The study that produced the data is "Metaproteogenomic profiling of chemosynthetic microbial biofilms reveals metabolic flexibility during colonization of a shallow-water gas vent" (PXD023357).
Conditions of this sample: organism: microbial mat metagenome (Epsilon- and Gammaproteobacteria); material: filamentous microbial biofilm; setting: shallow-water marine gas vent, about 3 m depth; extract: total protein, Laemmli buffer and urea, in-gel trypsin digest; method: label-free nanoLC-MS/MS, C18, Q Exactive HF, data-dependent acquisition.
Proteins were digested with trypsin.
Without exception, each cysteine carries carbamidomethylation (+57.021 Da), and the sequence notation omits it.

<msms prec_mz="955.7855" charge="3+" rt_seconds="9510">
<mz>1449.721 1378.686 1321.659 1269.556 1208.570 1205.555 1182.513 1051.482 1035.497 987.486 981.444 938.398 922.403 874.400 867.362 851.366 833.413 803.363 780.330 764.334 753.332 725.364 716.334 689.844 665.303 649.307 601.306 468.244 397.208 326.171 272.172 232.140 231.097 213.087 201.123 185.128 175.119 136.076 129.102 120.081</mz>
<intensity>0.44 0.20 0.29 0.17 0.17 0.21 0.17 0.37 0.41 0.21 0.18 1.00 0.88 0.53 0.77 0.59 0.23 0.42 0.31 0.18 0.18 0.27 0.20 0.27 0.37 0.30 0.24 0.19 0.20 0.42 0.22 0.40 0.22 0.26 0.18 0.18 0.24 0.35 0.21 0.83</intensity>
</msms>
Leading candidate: ETIAAEDILHDLGAFSMISSDSQAMGR (80%) or ETIAAEDILHDLGAFSMIASDSQAM[Oxidation]GR (5%)
Observed mass: 2864.335 Da
Ions assigned under the best match: imm F = 120.08, y1 = 175.12, internal IA = 185.13, internal IS = 201.12, b2-H2O = 213.09, b2 = 231.10, y2 = 232.14, b3-H2O = 326.17, b4-H2O = 397.21, b5-H2O = 468.24, y6 = 649.31, b13 2+ = 689.84, b14 2+ = 725.36, y7 = 764.33, b16-H2O 2+ = 833.41, y8 = 851.37, y9 = 938.40, y10 = 1051.48, y11 = 1182.51, b11 = 1208.57, y12 = 1269.56, b12 = 1321.66, b13 = 1378.69, b14 = 1449.72